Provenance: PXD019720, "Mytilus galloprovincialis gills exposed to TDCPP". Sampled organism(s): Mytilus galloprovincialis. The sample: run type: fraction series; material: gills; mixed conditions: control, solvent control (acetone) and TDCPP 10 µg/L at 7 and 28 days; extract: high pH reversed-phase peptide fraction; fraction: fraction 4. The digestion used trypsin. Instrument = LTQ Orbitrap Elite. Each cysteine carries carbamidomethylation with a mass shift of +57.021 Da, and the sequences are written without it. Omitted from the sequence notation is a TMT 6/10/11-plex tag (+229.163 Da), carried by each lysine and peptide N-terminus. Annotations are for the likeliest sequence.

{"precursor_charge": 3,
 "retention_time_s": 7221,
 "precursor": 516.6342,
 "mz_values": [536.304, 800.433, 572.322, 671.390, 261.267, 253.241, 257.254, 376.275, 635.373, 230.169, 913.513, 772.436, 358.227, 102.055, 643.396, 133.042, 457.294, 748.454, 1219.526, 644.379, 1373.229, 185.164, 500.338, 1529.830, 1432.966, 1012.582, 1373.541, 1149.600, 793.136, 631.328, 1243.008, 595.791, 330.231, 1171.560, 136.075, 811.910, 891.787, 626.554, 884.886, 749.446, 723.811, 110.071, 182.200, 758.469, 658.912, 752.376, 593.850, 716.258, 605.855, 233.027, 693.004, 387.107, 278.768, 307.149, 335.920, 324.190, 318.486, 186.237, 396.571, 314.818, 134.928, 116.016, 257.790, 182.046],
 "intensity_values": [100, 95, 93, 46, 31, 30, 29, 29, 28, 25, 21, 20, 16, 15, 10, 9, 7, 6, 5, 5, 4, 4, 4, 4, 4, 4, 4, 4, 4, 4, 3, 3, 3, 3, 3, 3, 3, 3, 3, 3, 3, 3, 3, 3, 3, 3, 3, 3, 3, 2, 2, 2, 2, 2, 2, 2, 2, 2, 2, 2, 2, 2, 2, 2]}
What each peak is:
536.304 → y2
800.433 → b5
572.322 → b3
671.390 → b4
376.275 → y1
635.373 → y3
230.169 → whole tag
913.513 → b6
772.436 → a5
358.227 → b1
102.055 → imm(E)
643.396 → a4
133.042 → imm(C(cam))
457.294 → b2
748.454 → y4
1012.582 → b7
330.231 → a1
Proposed peptide: QVDVELVCK [0.99]
Modifications: only the fixed ones; Monoisotopic mass: 1546.8795 Da; Cleavages seen: 8 of 8; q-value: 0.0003; Source protein: Fibrillin 1 (MGAL_10B036187, A0A8B6GUZ8); Position in protein: 1338-1346; Organism: Mytilus galloprovincialis